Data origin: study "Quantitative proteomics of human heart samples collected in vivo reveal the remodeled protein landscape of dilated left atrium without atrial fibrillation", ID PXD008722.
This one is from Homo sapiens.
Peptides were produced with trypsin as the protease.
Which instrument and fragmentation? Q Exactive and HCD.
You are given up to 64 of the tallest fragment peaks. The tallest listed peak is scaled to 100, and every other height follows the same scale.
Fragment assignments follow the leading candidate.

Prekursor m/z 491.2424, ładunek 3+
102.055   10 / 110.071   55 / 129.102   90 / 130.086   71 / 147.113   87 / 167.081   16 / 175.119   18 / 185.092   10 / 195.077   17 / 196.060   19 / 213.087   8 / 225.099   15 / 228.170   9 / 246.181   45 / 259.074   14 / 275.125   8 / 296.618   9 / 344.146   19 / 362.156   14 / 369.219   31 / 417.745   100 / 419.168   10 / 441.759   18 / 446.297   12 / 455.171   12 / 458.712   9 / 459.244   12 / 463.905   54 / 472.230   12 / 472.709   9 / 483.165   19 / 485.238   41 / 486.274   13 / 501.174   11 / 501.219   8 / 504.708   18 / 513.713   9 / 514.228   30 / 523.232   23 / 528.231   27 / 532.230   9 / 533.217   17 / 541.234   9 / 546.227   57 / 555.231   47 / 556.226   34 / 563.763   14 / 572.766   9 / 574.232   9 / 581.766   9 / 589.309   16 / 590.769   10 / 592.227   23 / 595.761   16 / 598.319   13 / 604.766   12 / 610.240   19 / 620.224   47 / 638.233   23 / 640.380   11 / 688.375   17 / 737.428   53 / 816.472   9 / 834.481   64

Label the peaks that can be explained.
| m/z | ion |
|---|---|
| 147.113 | y1+ |
| 246.181 | y2+ |
| 446.297 | y4+ |
| 640.380 | y6+ |
| 737.428 | y7+ |
| 369.219 | y7++ |
| 834.481 | y8+ |
| 417.745 | y8++ |
| 486.274 | y9++ |
| 598.319 | y11++ |
| 501.174 | b4+ |
| 638.233 | b5+ |
| 513.713 | b9++ |
| 129.102 | y1-H2O+ |
| 130.086 | y1-NH3+ |
| 228.170 | y2-H2O+ |
| 816.472 | y8-H2O+ |
| 589.309 | y11-H2O++ |
| 213.087 | b2-CH4SO+ |
| 259.074 | b2-H2O+ |
| 483.165 | b4-H2O+ |
| 574.232 | b5-CH4SO+ |
| 620.224 | b5-H2O+ |
| 504.708 | b9-H2O++ |
| 555.231 | b10-H2O++ |
| 604.766 | b11-H2O++ |
| 102.055 | a1+ |
| 610.240 | a5+ |
| 485.238 | precursor-H2O+++ |
| 225.099 | int SH |
| 275.125 | int HH |
| 344.146 | int SHH-H2O |
| 362.156 | int SHH |
| 110.071 | imm(H) |

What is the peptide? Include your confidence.
EM(+15.99)SHHPPGHTVVK
How sure: 99%
Alternative assignments: none in contention

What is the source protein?
Sarcoplasmic reticulum histidine-rich calcium-binding protein (HRC, P23327), residues 460 to 472.